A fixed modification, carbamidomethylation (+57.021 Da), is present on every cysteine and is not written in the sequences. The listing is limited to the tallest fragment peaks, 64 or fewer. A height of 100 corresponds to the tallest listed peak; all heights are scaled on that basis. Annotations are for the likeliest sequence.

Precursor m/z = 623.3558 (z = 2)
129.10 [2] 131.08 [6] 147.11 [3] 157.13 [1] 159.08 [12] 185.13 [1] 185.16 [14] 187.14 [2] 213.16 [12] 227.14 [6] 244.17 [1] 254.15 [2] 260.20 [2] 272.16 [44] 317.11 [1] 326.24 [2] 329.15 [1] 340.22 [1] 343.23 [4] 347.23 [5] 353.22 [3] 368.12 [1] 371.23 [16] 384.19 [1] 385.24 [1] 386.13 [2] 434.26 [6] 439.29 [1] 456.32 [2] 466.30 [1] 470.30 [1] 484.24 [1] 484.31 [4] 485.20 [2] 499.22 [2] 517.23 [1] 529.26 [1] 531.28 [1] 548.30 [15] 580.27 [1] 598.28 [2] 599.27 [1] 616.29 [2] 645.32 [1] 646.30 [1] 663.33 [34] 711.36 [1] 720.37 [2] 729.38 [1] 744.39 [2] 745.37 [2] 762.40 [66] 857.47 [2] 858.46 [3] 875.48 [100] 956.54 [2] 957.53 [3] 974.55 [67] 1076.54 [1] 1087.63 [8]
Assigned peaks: 147.11 is y1 | 260.20 is y2 | 347.23 is y3 | 434.26 is y4 | 548.30 is y5 | 663.33 is y6 | 762.40 is y7 | 875.48 is y8 | 974.55 is y9 | 1087.63 is y10 | 159.08 is b2 | 272.16 is b3 | 371.23 is b4 | 484.31 is b5 | 129.10 is y1-H2O | 531.28 is y5-NH3 | 645.32 is y6-H2O | 646.30 is y6-NH3 | 744.39 is y7-H2O | 745.37 is y7-NH3 | 857.47 is y8-H2O | 858.46 is y8-NH3 | 956.54 is y9-H2O | 957.53 is y9-NH3 | 254.15 is b3-H2O | 353.22 is b4-H2O | 466.30 is b5-H2O | 131.08 is a2 | 244.17 is a3 | 343.23 is a4 | 456.32 is a5 | 157.13 is int AI-CO | 185.13 is int AI | 185.16 is int IV-CO | 213.16 is int IV | 317.11 is int DNS | 326.24 is int IVL | 329.15 is int VDN
Best candidate: SAIVLVDNSSLK
Confidence: secure
Runners-up: none close
Mods: none; Matched intensity: 93%; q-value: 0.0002; Precursor neutral mass: 1244.697 Da; Termini: one end was not made by the enzyme; Residues whose order the peaks leave open: S1-A2

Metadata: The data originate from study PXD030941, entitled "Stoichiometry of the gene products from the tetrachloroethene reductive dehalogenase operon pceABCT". The proteins were cleaved with trypsin. Acquired on Orbitrap Exploris 480.